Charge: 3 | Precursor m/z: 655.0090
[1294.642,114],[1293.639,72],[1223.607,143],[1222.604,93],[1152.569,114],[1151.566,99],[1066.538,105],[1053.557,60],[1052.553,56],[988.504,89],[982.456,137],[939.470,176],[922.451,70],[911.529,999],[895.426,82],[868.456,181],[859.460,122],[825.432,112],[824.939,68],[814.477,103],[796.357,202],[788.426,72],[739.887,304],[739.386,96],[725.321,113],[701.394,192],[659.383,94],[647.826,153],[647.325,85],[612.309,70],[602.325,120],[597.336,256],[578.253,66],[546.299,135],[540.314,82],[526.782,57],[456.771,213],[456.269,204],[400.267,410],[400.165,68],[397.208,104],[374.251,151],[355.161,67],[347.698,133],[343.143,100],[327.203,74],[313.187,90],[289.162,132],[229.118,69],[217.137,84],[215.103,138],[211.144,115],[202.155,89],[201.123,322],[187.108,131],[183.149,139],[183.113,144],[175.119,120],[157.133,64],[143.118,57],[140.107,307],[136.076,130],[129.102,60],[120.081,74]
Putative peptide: EVSGIK(prop)AAYEAELGDARK
Confidence: fairly confident
Mods: propionylation on K6; Formula: C85H139N23O30; Calculated monoisotopic mass: 1962.0058 Da; Mass error: -0.3 ppm; Intensity explained: 22%; Backbone bonds with an ion: 11 of 17; Source protein: Prelamin-A/C (LMNA, P02545); Location: 73-90; Protein's organism: Homo sapiens
Annotation: y3 (374.25) | y5 (546.30) | y6 (659.38) | y7 (788.43) | y8 (859.46) | y9 (988.50) | y10 (1151.57) | y11 (1222.60) | y12 (1293.64) | y12++ (647.33) | y13++ (739.39) | b2 (229.12) | y1-H2O (129.10) | b4-H2O (355.16) | a2 (201.12) | imm. Y (136.08) | y10 iso1 (1152.57) | y12 iso1 (1294.64)

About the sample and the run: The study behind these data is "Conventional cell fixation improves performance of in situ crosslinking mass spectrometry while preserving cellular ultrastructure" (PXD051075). The study covers Escherichia coli and Homo sapiens. Sample details: strain: A549; material: cells; treatment: 4% formaldehyde fixation; dose: 1 mM labeling reagent; time: 30 min labeling; medium: Ham's F-12K with 10% FBS. Protease used: trypsin. MS instrument: Orbitrap Eclipse | fragmentation: HCD.